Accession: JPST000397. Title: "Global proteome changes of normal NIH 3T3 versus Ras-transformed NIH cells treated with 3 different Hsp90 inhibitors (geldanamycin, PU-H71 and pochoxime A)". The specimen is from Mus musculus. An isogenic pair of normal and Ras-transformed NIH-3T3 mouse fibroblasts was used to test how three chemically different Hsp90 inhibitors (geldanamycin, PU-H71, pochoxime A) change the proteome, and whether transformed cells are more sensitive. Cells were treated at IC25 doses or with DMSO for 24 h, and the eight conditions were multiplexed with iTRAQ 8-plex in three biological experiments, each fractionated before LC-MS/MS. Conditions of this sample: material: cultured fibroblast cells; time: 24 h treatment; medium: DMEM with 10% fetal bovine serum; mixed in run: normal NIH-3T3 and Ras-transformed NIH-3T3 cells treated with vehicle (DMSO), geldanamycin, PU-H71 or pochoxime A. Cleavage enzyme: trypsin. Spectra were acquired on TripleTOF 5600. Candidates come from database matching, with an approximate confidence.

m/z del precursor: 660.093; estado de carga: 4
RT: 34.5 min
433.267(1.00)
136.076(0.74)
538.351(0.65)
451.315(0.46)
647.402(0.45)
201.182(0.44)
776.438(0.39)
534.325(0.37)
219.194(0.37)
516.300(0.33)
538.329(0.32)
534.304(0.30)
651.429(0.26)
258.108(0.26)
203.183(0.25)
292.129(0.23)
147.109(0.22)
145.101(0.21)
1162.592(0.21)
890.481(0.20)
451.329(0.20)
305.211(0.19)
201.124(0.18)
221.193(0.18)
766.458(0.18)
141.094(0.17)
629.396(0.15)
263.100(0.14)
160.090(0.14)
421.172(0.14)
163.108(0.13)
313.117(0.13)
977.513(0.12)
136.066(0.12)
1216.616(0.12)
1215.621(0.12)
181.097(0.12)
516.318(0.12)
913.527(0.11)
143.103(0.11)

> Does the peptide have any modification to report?
Yes. What should be reported: an iTRAQ 8-plex tag on the N-terminus and an iTRAQ 8-plex tag on K18.

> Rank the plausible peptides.
[+304.2054]-QTIENSQGAYQEAFDISK[+304.2054]
Confidence in the match: very strong, 99%
Lower-ranked matches: n/a

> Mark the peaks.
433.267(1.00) b1
136.076(0.74) immonium Y
538.351(0.65) y2
451.315(0.46) y1
647.402(0.45) b3
201.182(0.44) ?
776.438(0.39) b4
534.325(0.37) b2
219.194(0.37) ?
516.300(0.33) b2-H2O
538.329(0.32) ?
534.304(0.30) ?
651.429(0.26) y3
258.108(0.26) internal-QE
203.183(0.25) ?
292.129(0.23) internal-YQ
147.109(0.22) ?
145.101(0.21) ?
1162.592(0.21) b8
890.481(0.20) b5
451.329(0.20) ?
305.211(0.19) tag ion
201.124(0.18) internal-IS
221.193(0.18) ?
766.458(0.18) y4
141.094(0.17) ?
629.396(0.15) b3-H2O
263.100(0.14) internal-FD
160.090(0.14) ?
421.172(0.14) internal-YQE
163.108(0.13) ?
313.117(0.13) ?
977.513(0.12) b6
136.066(0.12) ?
1216.616(0.12) b9-NH3
1215.621(0.12) b9-H2O
181.097(0.12) ?
516.318(0.12) ?
913.527(0.11) y5
143.103(0.11) ?

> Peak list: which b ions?
b1, b2, b3, b4, b5, b6 and b8.

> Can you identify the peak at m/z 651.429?
The m/z 651.429 peak is y3, meaning the last 3 residues (ISK), charge 1+.

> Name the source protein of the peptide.
14-3-3 protein theta (Ywhaq, P68254), residues 140 to 157.

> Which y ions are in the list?
y1, y2, y3, y4 and y5.